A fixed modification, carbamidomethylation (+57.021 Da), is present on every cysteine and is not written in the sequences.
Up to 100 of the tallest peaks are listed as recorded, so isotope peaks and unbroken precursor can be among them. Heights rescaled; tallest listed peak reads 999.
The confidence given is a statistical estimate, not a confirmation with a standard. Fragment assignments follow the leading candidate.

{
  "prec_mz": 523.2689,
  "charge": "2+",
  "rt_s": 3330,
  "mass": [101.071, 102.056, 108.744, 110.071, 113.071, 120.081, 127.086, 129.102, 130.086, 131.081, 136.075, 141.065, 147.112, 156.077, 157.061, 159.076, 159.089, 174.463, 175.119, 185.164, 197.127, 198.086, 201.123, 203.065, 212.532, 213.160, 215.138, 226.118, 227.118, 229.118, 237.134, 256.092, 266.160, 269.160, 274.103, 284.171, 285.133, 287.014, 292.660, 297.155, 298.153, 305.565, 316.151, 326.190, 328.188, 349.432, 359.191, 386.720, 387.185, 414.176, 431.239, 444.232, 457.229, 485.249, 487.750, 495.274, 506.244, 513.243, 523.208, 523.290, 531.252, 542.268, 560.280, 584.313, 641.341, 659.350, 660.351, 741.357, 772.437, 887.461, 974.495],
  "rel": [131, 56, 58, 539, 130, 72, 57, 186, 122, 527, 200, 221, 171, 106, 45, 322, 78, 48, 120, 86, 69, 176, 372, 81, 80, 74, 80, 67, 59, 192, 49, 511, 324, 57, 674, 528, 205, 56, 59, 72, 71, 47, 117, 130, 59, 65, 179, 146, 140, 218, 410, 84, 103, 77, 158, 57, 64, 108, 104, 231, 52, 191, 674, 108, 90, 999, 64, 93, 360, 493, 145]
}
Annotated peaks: [(102.056, "imm E"), (110.071, "imm H"), (120.081, "imm F"), (129.102, "y1-H2O"), (130.086, "y1-NH3"), (131.081, "a2"), (141.065, "b2-H2O"), (147.112, "y1"), (159.076, "b2"), (185.164, "int LV-CO"), (201.123, "int DL-CO"), (203.065, "int SD"), (213.160, "int LV"), (229.118, "int DL"), (256.092, "b3-H2O"), (266.160, "y2-H2O"), (274.103, "b3"), (284.171, "y2"), (285.133, "int FH"), (316.151, "int SDL"), (328.188, "int DLV"), (359.191, "a4"), (386.720, "y6++"), (387.185, "b4"), (414.176, "int EFH"), (431.239, "y3"), (444.232, "y7++"), (457.229, "int DLVE"), (487.750, "y8++"), (513.243, "int VEFH"), (542.268, "y4-H2O"), (560.280, "y4"), (641.341, "y5-H2O"), (659.350, "y5"), (660.351, "y5 isotope"), (772.437, "y6"), (887.461, "y7"), (974.495, "y8")]
Peptide: ASDLVEFHK (99%)
Molecular formula: C47H72N12O15
Precursor mass error: -0.7 ppm
Share of listed intensity explained: 78%
Source protein: Ectonucleotide pyrophosphatase/phosphodiesterase family member 7 (Enpp7, Q3TIW9)
Order not fixed by the main ion series: none

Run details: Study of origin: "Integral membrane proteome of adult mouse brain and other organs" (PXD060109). Species of origin: Mus musculus. The sample: genotype: wild type; material: intestine; extract: integral membrane fraction (carbonate-extracted); time: adult. enzyme=trypsin.